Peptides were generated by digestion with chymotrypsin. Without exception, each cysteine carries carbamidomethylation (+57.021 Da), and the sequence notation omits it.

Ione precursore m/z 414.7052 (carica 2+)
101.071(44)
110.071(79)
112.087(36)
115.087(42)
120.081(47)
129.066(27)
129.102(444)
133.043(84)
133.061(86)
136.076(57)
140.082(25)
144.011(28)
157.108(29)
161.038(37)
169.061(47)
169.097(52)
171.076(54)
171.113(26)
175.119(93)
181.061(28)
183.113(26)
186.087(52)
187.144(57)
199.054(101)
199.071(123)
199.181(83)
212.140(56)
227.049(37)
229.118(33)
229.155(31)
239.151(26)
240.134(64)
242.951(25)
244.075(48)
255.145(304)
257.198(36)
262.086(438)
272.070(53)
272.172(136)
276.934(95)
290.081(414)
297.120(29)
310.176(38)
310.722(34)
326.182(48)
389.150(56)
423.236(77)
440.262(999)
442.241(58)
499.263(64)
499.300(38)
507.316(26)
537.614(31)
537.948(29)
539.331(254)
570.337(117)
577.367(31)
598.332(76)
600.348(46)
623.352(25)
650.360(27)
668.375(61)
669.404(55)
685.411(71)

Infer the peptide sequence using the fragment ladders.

The 2+ precursor ion, m/z 414.7052, has neutral mass 827.396 Da.

y series, read from the C-terminus, starting from water plus a proton (19.018):
y1 175.119: +156.101 = R
y2 272.172: +97.053 = P
y4 440.262: +168.090 = a gap that fits A + P (order open)
y5 539.331: +99.069 = V
y6 668.375: +129.044 = E
Subtract the last y ion from the whole peptide (MH+): 160.03 = C(+57.02)

The b ions, taken from the N-terminus, build up from a proton (1.007):
b2 290.081: +289.074 = a gap that fits C(+57.02) + E (order open)
b3 389.150: +99.069 = V

What the steps support is CEV[gap 168.090]PR; they leave the rest open.

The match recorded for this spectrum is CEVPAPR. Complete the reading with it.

PA weighs 168.090, for the gap of 168.090.
Total: 827.396 Da calculated, 827.396 Da from the precursor.

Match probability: 99%
Fragment ions: 175.119 y1 | 272.172 y2 | 440.262 y4 | 539.331 y5 | 668.375 y6 | 290.081 b2 | 389.150 b3 | 157.108 y1-H2O | 255.145 y2-NH3 | 326.182 y3-NH3 | 423.236 y4-NH3 | 650.360 y6-H2O | 272.070 b2-H2O | 133.043 a1 | 262.086 a2 | 169.097 int. PA | 229.118 int. EV | 112.087 immonium R-NH3